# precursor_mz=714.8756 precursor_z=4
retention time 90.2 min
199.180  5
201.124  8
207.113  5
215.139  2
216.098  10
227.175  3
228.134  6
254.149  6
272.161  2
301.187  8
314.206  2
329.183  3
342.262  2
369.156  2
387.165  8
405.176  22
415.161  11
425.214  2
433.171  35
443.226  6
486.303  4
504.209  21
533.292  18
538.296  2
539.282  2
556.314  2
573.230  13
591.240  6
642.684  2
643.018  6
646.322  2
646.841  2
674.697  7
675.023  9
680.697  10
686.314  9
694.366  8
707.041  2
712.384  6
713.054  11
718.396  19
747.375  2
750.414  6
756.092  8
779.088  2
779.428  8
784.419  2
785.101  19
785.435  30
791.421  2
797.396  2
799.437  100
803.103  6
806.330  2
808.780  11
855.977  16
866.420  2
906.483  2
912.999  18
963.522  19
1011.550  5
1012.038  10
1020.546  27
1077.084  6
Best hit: (-17.03)-QSSFASLLNTNIPIGNKKEEEELRR - 0.90
Molecular formula: C123H202N36O42 | Mass error: -1.6 ppm | Cleavages seen: 10 of 24 | Protein match: Ubiquitin carboxyl-terminal hydrolase 34 (USP34, Q70CQ2) | Position in protein: 485-509 | Species: Homo sapiens
Peak annotations:
199.180  5 (internal LL-CO)
201.124  8 (internal SL)
207.113  5 (unknown)
215.139  2 (unknown)
216.098  10 (internal NT)
227.175  3 (internal LL)
228.134  6 (internal LN)
254.149  6 (internal ASL-H2O)
272.161  2 (internal ASL)
301.187  8 (unknown)
314.206  2 (internal SLL)
329.183  3 (internal LNT)
342.262  2 (unknown)
369.156  2 (unknown)
387.165  8 (unknown)
405.176  22 (a4)
415.161  11 (b4-H2O)
425.214  2 (unknown)
433.171  35 (b4)
443.226  6 (internal LNTN)
486.303  4 (unknown)
504.209  21 (b5)
533.292  18 (y13+++)
538.296  2 (unknown)
539.282  2 (unknown)
556.314  2 (y4-NH3)
573.230  13 (b6-H2O)
591.240  6 (b6)
642.684  2 (y16+++)
643.018  6 (unknown)
646.322  2 (unknown)
646.841  2 (unknown)
674.697  7 (unknown)
675.023  9 (unknown)
680.697  10 (y17+++)
686.314  9 (b7-H2O)
694.366  8 (y11++)
707.041  2 (unknown)
712.384  6 (unknown)
713.054  11 (unknown)
718.396  19 (y18+++)
747.375  2 (unknown)
750.414  6 (unknown)
756.092  8 (y19+++)
779.088  2 (unknown)
779.428  8 (unknown)
784.419  2 (unknown)
785.101  19 (y20+++)
785.435  30 (y20+++ M+1)
791.421  2 (unknown)
797.396  2 (unknown)
799.437  100 (y13++)
803.103  6 (unknown)
806.330  2 (unknown)
808.780  11 (y21+++)
855.977  16 (y14++)
866.420  2 (unknown)
906.483  2 (unknown)
912.999  18 (y15++)
963.522  19 (y16++)
1011.550  5 (unknown)
1012.038  10 (y17-NH3++)
1020.546  27 (y17++)
1077.084  6 (y18++)

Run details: Source organism: Homo sapiens. Sample details: strain: U2OS; treatment: untreated; time: 0 h; extract: His10-SUMO-2 conjugate purification (denaturing). The peptides come from proteins digested with trypsin. MS/MS fragmentation: HCD.